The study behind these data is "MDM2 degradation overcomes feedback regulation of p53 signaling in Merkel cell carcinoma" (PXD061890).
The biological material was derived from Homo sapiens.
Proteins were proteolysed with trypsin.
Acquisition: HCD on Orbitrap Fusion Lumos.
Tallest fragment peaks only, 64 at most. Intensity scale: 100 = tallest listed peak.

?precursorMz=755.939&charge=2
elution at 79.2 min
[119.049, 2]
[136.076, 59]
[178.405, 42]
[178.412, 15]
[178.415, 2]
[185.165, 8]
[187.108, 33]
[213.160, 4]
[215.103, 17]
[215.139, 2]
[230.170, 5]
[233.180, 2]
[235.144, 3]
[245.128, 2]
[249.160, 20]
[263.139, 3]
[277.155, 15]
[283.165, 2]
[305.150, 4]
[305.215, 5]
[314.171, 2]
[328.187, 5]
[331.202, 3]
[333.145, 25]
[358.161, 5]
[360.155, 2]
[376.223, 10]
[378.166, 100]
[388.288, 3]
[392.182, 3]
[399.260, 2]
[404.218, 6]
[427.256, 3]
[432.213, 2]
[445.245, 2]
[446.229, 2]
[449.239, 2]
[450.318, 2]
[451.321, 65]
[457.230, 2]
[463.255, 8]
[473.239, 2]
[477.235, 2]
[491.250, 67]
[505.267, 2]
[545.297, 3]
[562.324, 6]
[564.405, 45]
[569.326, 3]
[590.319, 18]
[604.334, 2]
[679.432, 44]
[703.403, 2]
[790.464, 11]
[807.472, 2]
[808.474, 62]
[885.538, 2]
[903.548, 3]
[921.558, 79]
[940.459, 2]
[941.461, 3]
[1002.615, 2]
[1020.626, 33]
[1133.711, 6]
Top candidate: DVYLVIEDLK[+304.2071]
Posterior probability: 0.99
Modified residues: a TMTpro tag on K10 | Formula: C64[13C]7H116N12[15N]2O21 | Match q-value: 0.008 | Order not shown by the fragments: D1-V2
Ion assignments:
y1 451.321
y2 564.405
y3 679.432
y4 808.474
y5 921.558
y6 1020.626
y7 1133.711
b2 215.103
b3 378.166
b4 491.250
b5 590.319
b6 703.403
y4-H2O 790.464
y5-H2O 903.548
y6-H2O 1002.615
b3-H2O 360.155
b4-H2O 473.239
a2 187.108
a4 463.255
a5 562.324
internal LV-CO 185.165
internal LV 213.160
internal VY-CO 235.144
internal YL-CO 249.160
internal VY 263.139
internal YL 277.155
internal IED 358.161
internal VYL 376.223
internal VIED 457.230
Imm-Y 136.076
cleaved tag 305.215